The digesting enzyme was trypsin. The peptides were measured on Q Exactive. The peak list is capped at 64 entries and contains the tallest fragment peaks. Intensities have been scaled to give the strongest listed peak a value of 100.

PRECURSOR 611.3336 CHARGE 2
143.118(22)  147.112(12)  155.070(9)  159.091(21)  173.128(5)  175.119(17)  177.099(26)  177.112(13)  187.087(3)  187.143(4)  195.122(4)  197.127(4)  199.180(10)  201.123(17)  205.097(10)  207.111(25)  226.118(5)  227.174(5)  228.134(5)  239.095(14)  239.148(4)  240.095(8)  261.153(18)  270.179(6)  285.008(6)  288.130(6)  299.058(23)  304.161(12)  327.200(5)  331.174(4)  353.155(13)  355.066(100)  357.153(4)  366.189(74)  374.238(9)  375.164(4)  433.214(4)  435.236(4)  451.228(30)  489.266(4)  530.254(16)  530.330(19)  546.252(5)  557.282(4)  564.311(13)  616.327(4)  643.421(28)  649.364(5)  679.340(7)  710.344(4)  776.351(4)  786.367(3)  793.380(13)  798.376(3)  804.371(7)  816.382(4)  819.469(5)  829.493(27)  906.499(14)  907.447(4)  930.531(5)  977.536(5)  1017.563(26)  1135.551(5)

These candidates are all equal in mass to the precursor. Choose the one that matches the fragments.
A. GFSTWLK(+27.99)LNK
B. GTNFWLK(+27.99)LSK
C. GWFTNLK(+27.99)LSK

Answer: A (GFSTWLK(+27.99)LNK). b and y ions matched in the spectrum: 9 for A, 1 for B and 1 for C.

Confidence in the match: 90%
Peak labels: 147.112 is y1; 159.091 is imm. W; 177.099 is a2; 187.087 is b2-H2O; 205.097 is b2; 261.153 is y2; 374.238 is y3; 375.164 is b4-H2O; 530.330 is y4; 643.421 is y5; 829.493 is y6; 930.531 is y7; 1017.563 is y8